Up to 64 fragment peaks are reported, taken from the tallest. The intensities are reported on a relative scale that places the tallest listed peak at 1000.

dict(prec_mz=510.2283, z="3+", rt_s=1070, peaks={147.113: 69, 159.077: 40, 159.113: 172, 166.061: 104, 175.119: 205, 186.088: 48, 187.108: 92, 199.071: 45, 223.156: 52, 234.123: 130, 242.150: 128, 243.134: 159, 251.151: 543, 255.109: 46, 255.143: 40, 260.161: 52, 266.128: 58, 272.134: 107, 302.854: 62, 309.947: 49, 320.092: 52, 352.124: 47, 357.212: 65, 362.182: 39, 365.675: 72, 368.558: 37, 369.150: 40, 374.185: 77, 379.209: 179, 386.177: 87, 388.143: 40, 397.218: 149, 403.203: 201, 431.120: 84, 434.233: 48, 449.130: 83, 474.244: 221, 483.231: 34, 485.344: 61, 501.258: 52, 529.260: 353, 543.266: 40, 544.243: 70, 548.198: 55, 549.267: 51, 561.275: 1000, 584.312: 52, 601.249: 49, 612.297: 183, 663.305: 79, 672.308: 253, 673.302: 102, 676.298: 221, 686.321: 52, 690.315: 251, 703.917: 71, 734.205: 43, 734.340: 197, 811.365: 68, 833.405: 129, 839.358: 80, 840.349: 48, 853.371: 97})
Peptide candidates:
1) KVEGDM(+15.99)YESANNR 0.99
Chemical formula: C61H97N19O25S | Precursor mass error: +0.5 ppm | Intensity explained: 50% | Protein match: Histone acetyltransferase p300 (EP300, Q09472) | Taxon: Homo sapiens | Residues the ladder does not order: K1-E3, G4-D5
Fragment ions: 561.275 (y5) | 529.260 (b5) | 672.308 (y6-H2O) | 690.315 (y6) | 474.244 (y4) | 676.298 (b6) | 175.119 (y1) | 403.203 (y3) | 612.297 (b6-CH4SO) | 272.134 (y2-NH3) | 853.371 (y7) | 386.177 (y3-NH3) | 449.130 (int. EGDM(+15.99)) | 839.358 (b7) | 544.243 (y5-NH3) | 811.365 (a7) | 357.212 (b3) | 320.092 (int. GDM(+15.99)) | 186.088 (int. AN) | 159.077 (int. SA) | 543.266 (y5-H2O)

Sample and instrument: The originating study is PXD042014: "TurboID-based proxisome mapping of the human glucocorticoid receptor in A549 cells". The sample was prepared from Homo sapiens. Recorded for this sample: strain: A549; material: cells; extract: streptavidin pull-down of biotinylated proteins. Protease for the digest: trypsin. Instrument: Q Exactive HF; fragmentation: HCD.